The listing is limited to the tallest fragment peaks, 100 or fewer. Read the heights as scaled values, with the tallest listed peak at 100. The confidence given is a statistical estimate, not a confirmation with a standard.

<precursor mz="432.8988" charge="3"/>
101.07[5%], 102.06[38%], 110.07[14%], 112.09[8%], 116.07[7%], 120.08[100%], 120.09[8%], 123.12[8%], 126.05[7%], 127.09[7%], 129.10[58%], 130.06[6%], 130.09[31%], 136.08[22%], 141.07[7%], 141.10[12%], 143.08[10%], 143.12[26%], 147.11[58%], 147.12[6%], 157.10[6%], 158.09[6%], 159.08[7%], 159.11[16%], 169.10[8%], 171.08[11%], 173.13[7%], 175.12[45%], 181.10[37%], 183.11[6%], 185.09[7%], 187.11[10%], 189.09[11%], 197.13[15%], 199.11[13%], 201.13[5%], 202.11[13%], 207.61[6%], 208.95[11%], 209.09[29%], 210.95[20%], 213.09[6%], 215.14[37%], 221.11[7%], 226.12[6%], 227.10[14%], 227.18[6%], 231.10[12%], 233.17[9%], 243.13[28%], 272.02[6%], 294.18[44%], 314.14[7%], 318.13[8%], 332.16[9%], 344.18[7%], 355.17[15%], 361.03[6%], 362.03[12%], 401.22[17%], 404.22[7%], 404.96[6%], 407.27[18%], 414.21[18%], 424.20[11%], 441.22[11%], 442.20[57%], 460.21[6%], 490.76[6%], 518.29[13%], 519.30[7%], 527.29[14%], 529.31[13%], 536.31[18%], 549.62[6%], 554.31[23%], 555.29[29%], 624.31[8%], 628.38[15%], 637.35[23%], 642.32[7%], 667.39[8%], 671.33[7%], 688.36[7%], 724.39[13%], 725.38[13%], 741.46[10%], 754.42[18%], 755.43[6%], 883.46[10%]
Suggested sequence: ESRSLSTELFK
Conf.: 0.50
Next best: ESRSLSTEIFK (0.50)
Leucine and isoleucine cannot be told apart here.
Neutral mass: 1295.675 Da
Identified fragments, assuming the first: y1 = 147.11, y2 = 294.18, y3 = 407.27, y4 = 536.31, y5 = 637.35, y6 = 724.39, b4 = 460.21, y1-H2O = 129.10, y1-NH3 = 130.09, b3-H2O = 355.17, b4-H2O = 442.20, b5-H2O = 555.29, b6-H2O = 642.32, a1 = 102.06, a2 = 189.09, int STE = 318.13, int TEL = 344.18, imm R-NH3 = 112.09, imm F = 120.08

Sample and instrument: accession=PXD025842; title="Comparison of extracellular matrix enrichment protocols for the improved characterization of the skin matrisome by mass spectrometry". Sampled organism(s): Mus musculus. The study compares four protocols for enriching extracellular matrix proteins from mouse back skin (compartmental enrichment, chemical decellularization, enzymatic decellularization with phospholipase A2, and detergent solubility profiling) against total skin lysates. Each protocol yields several sequential extraction-buffer fractions plus an insoluble pellet, all analysed by proteomics. Three mice were processed in parallel with all protocols. Skin fractionated by sequential buffers; 10 µg soluble protein or 5 mg pellet reduced, alkylated, PNGase-F deglycosylated, Lys-C/trypsin digested, C18 desalted; LC-MS/MS on Q Exactive HF. The sample: material: back skin; extract: enzymatic decellularization (phospholipase A2). Proteolysis was carried out with trypsin. Source instrument: Q Exactive HF.